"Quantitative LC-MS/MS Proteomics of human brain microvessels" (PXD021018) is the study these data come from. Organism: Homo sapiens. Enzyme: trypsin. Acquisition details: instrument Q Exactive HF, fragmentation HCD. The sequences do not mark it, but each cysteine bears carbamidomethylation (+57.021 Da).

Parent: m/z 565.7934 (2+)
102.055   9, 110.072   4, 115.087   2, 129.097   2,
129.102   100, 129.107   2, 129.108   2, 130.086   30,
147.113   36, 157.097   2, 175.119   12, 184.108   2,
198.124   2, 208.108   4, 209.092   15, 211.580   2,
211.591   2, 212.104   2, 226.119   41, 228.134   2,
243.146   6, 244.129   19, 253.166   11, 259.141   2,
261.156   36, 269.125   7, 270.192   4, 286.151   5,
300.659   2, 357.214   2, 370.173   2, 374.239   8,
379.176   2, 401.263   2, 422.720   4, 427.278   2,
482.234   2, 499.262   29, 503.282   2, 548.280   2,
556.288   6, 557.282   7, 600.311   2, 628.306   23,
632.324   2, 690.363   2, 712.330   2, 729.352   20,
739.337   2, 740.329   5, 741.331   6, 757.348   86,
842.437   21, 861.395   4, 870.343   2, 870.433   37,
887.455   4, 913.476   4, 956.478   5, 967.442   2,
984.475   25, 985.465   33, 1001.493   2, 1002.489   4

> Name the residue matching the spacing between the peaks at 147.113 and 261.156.
The observed gap, 114.043, agrees with the residue mass of asparagine (N), 114.043.

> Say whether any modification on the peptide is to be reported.
No, none to report.

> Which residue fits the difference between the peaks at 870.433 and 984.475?
Peak-to-peak difference 114.042; matches asparagine (N), residue mass 114.043.

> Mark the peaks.
147.113 → y(1) +K
261.156 → y(2) +N
374.239 → y(3) +L
503.282 → y(4) +E
632.324 → y(5) +E
861.395 → y(7) +ND
270.192 → b(2) +IR
499.262 → b(4) +ND
628.306 → b(5) +E
757.348 → b(6) +E
379.176 → b(6)^2
870.433 → b(7) +L
984.475 → b(8) +N
129.102 → y(1)-H2O
130.086 → y(1)-NH3
243.146 → y(2)-H2O
244.129 → y(2)-NH3
357.214 → y(3)-NH3
253.166 → b(2)-NH3
482.234 → b(4)-NH3
739.337 → b(6)-H2O
370.173 → b(6)-H2O^2
967.442 → b(8)-NH3
600.311 → a(5)
729.352 → a(6)
842.437 → a(7)
956.478 → a(8)
557.282 → precursor-NH3^2
228.134 → int(LN)
102.055 → imm. E

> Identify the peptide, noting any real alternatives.
- IRNDEELNK, probability 0.99